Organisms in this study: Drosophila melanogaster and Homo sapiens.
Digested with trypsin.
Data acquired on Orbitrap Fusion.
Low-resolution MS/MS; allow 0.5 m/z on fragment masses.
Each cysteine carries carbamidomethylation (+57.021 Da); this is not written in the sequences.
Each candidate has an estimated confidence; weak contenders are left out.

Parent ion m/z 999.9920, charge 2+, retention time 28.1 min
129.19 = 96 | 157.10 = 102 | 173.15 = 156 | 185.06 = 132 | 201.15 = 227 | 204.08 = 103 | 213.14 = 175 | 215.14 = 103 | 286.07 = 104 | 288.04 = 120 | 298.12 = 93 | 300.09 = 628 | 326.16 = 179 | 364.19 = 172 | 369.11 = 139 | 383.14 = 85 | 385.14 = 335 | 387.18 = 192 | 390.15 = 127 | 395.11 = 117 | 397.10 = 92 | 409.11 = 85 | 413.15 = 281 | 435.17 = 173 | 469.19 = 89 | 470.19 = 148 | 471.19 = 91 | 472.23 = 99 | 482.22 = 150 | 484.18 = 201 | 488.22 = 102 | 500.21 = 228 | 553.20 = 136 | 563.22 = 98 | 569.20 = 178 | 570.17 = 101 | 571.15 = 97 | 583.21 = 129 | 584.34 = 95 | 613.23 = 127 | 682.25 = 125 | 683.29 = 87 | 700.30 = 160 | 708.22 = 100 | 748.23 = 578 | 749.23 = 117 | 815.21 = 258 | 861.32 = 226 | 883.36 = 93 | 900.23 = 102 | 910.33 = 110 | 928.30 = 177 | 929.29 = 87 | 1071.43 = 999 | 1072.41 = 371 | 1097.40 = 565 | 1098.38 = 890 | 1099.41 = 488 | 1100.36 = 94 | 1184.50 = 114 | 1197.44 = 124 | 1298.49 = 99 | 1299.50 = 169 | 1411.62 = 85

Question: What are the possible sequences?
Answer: SPDISAEDLPLLGQQACGK
Estimated confidence: 0.99

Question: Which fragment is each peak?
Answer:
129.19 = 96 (unassigned) | 157.10 = 102 (a2+) | 173.15 = 156 (unassigned) | 185.06 = 132 (b2+) | 201.15 = 227 (unassigned) | 204.08 = 103 (y2+) | 213.14 = 175 (unassigned) | 215.14 = 103 (unassigned) | 286.07 = 104 (unassigned) | 288.04 = 120 (unassigned) | 298.12 = 93 (unassigned) | 300.09 = 628 (b3+) | 326.16 = 179 (unassigned) | 364.19 = 172 (y3+) | 369.11 = 139 (unassigned) | 383.14 = 85 (unassigned) | 385.14 = 335 (a4+) | 387.18 = 192 (unassigned) | 390.15 = 127 (unassigned) | 395.11 = 117 (b4-H2O+) | 397.10 = 92 (unassigned) | 409.11 = 85 (unassigned) | 413.15 = 281 (b4+) | 435.17 = 173 (y4+) | 469.19 = 89 (unassigned) | 470.19 = 148 (unassigned) | 471.19 = 91 (unassigned) | 472.23 = 99 (a5+) | 482.22 = 150 (b5-H2O+) | 484.18 = 201 (unassigned) | 488.22 = 102 (unassigned) | 500.21 = 228 (b5+) | 553.20 = 136 (b6-H2O+) | 563.22 = 98 (y5+) | 569.20 = 178 (unassigned) | 570.17 = 101 (unassigned) | 571.15 = 97 (b6+) | 583.21 = 129 (unassigned) | 584.34 = 95 (unassigned) | 613.23 = 127 (unassigned) | 682.25 = 125 (b7-H2O+) | 683.29 = 87 (unassigned) | 700.30 = 160 (b7+) | 708.22 = 100 (unassigned) | 748.23 = 578 (y7+) | 749.23 = 117 (y7+ isotope) | 815.21 = 258 (b8+) | 861.32 = 226 (y8+) | 883.36 = 93 (unassigned) | 900.23 = 102 (unassigned) | 910.33 = 110 (b9-H2O+) | 928.30 = 177 (b9+) | 929.29 = 87 (b9+ isotope) | 1071.43 = 999 (y10+) | 1072.41 = 371 (y10+ isotope) | 1097.40 = 565 (unassigned) | 1098.38 = 890 (unassigned) | 1099.41 = 488 (unassigned) | 1100.36 = 94 (unassigned) | 1184.50 = 114 (y11+) | 1197.44 = 124 (unassigned) | 1298.49 = 99 (unassigned) | 1299.50 = 169 (y12+) | 1411.62 = 85 (y13-NH3+)